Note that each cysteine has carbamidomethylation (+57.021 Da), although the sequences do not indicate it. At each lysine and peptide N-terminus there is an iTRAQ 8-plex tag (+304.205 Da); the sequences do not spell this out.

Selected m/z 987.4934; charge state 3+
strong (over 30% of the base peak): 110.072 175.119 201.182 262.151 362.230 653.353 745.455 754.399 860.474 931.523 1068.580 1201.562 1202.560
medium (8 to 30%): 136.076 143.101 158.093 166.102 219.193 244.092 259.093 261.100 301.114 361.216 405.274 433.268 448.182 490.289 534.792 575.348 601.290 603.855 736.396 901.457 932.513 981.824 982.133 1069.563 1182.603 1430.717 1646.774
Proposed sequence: GAGYTFGQDISETFNHAN[+0.9840]GLTLVSR
Est. probability: 99%
PTMs: deamidation on N18
Molecular formula: C123[13C]7H198N35[15N]O43
Calculated monoisotopic mass: 2959.4619 Da
Precursor error: -1.2 ppm
Backbone bonds with an ion: 18 of 24
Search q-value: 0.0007
Residues the ladder does not order: G7-D9, S11-E12, T13-F14, G19-L20, T21-L22
Assigned peaks: 110.072 imm H | 136.076 imm Y | 158.093 y(1)-NH3 | 175.119 y(1) | 244.092 internal QD | 262.151 y(2) | 301.114 internal GQD | 361.216 y(3) | 362.230 b(1) | 405.274 a(2) | 433.268 b(2) | 448.182 internal FGQD | 490.289 b(3) | 534.792 y(10)++ | 575.348 y(5) | 653.353 b(4) | 736.396 b(5)-H2O | 745.455 y(7) | 754.399 b(5) | 860.474 y(8) | 901.457 b(6) | 931.523 y(9) | 981.824 p-NH3+++ | 1068.580 y(10) | 1182.603 y(11) | 1201.562 b(9) | 1202.560 b(9) isotope | 1430.717 y(13) | 1646.774 y(15)

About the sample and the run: enzyme=trypsin. Source instrument: Q Exactive.